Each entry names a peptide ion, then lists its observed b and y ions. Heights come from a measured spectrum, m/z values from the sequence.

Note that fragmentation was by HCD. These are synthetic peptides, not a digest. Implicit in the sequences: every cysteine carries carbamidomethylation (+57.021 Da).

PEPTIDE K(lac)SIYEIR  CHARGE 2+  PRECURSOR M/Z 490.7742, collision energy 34
#1 175.119 <352> y1
#2 288.203 <377> y2
#3 390.716 <22> y6++
#4 401.239 <127> b3
#5 417.246 <134> y3
#6 564.303 <55> b4
#7 580.309 <999> y4
#8 693.345 <21> b5
#9 780.425 <569> y6

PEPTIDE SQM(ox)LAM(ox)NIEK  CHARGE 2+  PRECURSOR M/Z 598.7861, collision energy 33
#1 147.113 <216> y1
#2 216.098 <999> b2
#3 276.155 <217> y2
#4 361.181 <6> y6++
#5 363.133 <366> b3
#6 389.239 <83> y3
#7 417.723 <22> y7++
#8 476.217 <58> b4
#9 491.241 <89> y8++
#10 503.282 <208> y4
#11 547.254 <48> b5
#12 555.270 <11> y9++
#13 650.318 <330> y5
#14 694.290 <16> b6
#15 721.355 <889> y6
#16 808.333 <22> b7
#17 834.439 <680> y7
#18 921.417 <21> b8
#19 981.474 <672> y8
#20 1050.459 <4> b9

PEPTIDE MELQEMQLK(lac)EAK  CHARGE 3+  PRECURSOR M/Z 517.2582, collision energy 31
#1 147.113 <462> y1
#2 218.150 <448> y2
#3 261.090 <754> b2
#4 274.158 <50> y4++
#5 330.700 <100> y5++
#6 347.193 <261> y3
#7 374.174 <253> b3
#8 394.729 <14> y6++
#9 460.250 <88> y7++
#10 502.233 <300> b4
#11 547.309 <946> y4
#12 631.276 <675> b5
#13 645.342 <22> y10++
#14 660.393 <999> y5
#15 762.316 <76> b6
#16 788.451 <447> y6
#17 890.375 <78> b7
#18 919.492 <87> y7
#19 1003.459 <48> b8
#20 1048.534 <55> y8
#21 1176.593 <13> y9

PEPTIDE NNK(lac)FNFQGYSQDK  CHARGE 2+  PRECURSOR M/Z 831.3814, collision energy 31
#1 147.113 <739> y1
#2 229.093 <192> b2
#3 262.140 <367> y2
#4 390.198 <223> y3
#5 419.198 <13> b6++
#6 429.209 <999> b3
#7 477.230 <641> y4
#8 576.278 <87> b4
#9 617.280 <9> y10++
#10 640.294 <159> y5
#11 690.321 <114> b5
#12 697.315 <602> y6
#13 758.329 <32> b12++
#14 825.374 <378> y7
#15 837.389 <106> b6
#16 965.448 <9> b7
#17 972.442 <244> y8
#18 1022.469 <127> b8
#19 1086.485 <552> y9
#20 1185.532 <21> b9
#21 1233.553 <329> y10
#22 1433.670 <74> y11
#23 1515.650 <5> b12

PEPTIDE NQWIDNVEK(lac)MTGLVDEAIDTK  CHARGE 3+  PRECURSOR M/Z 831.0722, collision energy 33
#1 147.113 <448> y1
#2 243.109 <860> b2
#3 248.160 <578> y2
#4 363.187 <539> y3
#5 429.188 <819> b3
#6 476.271 <346> y4
#7 502.269 <213> y9++
#8 542.272 <184> b4
#9 547.309 <314> y5
#10 600.288 <193> b9++
#11 676.351 <334> y6
#12 791.378 <880> y7
#13 870.410 <374> b7
#14 890.447 <720> y8
#15 999.453 <420> b8
#16 1003.531 <219> y9
#17 1060.552 <999> y10
#18 1161.600 <804> y11
#19 1292.640 <328> y12

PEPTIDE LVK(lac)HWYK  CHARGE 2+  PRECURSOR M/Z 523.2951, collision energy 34
#1 147.113 <542> y1
#2 213.160 <189> b2
#3 310.176 <266> y2
#4 413.276 <181> b3
#5 417.219 <274> y5++
#6 466.753 <236> y6++
#7 496.255 <528> y3
#8 550.335 <115> b4
#9 633.314 <516> y4
#10 736.414 <147> b5
#11 833.430 <999> y5
#12 899.477 <89> b6
#13 932.499 <396> y6